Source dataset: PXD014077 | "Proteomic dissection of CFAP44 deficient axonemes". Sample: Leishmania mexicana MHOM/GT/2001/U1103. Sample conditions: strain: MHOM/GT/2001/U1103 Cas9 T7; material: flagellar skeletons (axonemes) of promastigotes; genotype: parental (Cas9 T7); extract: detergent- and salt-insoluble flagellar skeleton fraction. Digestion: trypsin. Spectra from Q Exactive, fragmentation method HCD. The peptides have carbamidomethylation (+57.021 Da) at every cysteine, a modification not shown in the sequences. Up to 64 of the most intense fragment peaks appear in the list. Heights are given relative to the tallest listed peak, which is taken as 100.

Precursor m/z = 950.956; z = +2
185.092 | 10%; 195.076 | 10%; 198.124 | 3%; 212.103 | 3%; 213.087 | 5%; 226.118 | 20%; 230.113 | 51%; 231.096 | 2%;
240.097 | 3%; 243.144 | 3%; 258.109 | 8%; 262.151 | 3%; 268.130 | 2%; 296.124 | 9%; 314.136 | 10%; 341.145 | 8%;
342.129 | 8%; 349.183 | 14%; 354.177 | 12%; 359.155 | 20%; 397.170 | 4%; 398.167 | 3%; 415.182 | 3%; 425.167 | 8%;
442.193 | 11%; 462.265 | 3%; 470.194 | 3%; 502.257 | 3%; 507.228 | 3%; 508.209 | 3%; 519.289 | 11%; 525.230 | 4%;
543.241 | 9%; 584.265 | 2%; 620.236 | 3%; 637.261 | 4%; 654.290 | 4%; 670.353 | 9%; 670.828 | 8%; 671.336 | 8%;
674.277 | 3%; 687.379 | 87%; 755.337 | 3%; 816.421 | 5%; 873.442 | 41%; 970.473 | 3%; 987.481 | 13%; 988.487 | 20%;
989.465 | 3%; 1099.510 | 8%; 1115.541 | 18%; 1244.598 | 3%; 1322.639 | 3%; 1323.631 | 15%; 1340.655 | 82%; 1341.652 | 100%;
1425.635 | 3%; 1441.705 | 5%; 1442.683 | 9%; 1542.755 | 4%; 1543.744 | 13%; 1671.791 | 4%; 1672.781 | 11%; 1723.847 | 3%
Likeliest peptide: TQETTPQQNGEPAGLSSR
Conf.: very high, 99%
Modified residues: none | Calculated mass: 1899.8922 Da | Share of listed intensity explained: 78% | From protein: Flagellum targeting protein kharon1 (LMXM_36_5850, E9AU20) | Protein positions: 2-19 | Organism: Leishmania mexicana
Annotation:
198.124 → internal-PQ-CO
212.103 → b2-H2O
213.087 → b2-NH3
226.118 → internal-PQ
230.113 → b2
231.096 → internal-ET
240.097 → internal-QE-H2O
258.109 → internal-QE
262.151 → y2
341.145 → b3-H2O
342.129 → b3-NH3
349.183 → y3
354.177 → internal-PQQ
359.155 → b3
398.167 → internal-NGEP
442.193 → b4-H2O
462.265 → y4
502.257 → y5-NH3
519.289 → y5
543.241 → b5-H2O
670.353 → y7-NH3
670.828 → y13++
671.336 → y13++ isotope
687.379 → y7
816.421 → y8
873.442 → y9
987.481 → y10
1115.541 → y11
1322.639 → y13-H2O
1323.631 → y13-NH3
1340.655 → y13
1341.652 → y13 isotope
1441.705 → y14
1542.755 → y15
1671.791 → y16